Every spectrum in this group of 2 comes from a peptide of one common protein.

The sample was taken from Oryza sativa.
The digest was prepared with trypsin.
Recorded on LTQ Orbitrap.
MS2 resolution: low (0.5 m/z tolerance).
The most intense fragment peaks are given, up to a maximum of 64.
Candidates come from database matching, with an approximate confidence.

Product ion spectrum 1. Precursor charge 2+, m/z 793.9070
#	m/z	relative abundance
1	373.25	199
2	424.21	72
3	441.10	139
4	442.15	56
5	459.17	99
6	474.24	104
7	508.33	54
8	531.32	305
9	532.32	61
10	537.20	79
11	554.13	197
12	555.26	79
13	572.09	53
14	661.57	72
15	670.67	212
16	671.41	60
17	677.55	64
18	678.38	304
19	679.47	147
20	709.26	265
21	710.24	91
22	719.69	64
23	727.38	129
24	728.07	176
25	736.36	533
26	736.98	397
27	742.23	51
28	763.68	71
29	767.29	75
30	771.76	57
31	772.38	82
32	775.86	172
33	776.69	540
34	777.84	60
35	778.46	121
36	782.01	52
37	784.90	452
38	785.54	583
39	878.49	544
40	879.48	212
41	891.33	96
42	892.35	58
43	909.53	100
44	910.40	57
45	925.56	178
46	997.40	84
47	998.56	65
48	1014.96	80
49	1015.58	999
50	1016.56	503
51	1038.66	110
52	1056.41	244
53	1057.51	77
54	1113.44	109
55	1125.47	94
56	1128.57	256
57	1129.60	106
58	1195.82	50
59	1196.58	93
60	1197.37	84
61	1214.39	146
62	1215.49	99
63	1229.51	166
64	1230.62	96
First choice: DNQTIHSLFGTPTR [0.99]
Peaks accounted for:
y3: 373.25
y4: 474.24
y5: 531.32
y6: 678.38
y8: 878.49
y9: 1015.58
y9 2+: 508.33
y10: 1128.57
y11: 1229.51
y13 2+: 736.36
b4: 459.17
b6: 709.26
b8: 909.53
b9: 1056.41
b10: 1113.44
b4-H2O: 441.10
b8-H2O: 891.33
b11-H2O: 1196.58
precursor-H2O 2+: 784.90
y5 iso1: 532.32
b6 iso1: 710.24
y8 iso1: 879.48
b8 iso1: 910.40
y9 iso1: 1016.56
b9 iso1: 1057.51
y10 iso1: 1129.60
y11 iso1: 1230.62

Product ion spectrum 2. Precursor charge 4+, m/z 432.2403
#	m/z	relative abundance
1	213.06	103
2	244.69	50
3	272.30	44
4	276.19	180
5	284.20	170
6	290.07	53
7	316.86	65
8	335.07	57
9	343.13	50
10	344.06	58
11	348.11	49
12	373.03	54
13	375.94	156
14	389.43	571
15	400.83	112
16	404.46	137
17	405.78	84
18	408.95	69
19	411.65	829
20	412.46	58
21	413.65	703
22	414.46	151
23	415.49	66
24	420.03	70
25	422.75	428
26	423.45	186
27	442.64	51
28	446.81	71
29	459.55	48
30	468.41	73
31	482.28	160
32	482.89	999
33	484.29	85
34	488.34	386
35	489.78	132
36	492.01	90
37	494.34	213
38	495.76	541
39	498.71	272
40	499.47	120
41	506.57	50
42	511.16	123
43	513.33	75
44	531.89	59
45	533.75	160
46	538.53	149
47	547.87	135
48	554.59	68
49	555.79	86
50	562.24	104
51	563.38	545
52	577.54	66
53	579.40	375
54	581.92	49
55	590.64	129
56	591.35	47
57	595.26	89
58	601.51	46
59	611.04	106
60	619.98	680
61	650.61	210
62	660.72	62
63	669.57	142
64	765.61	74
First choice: LKHDLHDHELVLTR [0.99]
Peaks accounted for:
y2: 276.19
y3: 389.43
y4: 488.34
y5: 601.51
y8 2+: 492.01
y10 3+: 411.65
y12 3+: 495.76
y13 3+: 538.53
b4: 494.34
b8 2+: 498.71
b9 2+: 563.38
b10 2+: 619.98
b10 3+: 413.65
b11 2+: 669.57
b10-H2O 2+: 611.04

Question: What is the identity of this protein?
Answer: Probable nucleoredoxin 1-2 (Os03g0405900, Q7Y0F2).

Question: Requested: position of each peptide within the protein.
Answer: DNQTIHSLFGTPTR (172-185), LKHDLHDHELVLTR (505-518).

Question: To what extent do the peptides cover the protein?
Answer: Covered residues: 28/581 (5%).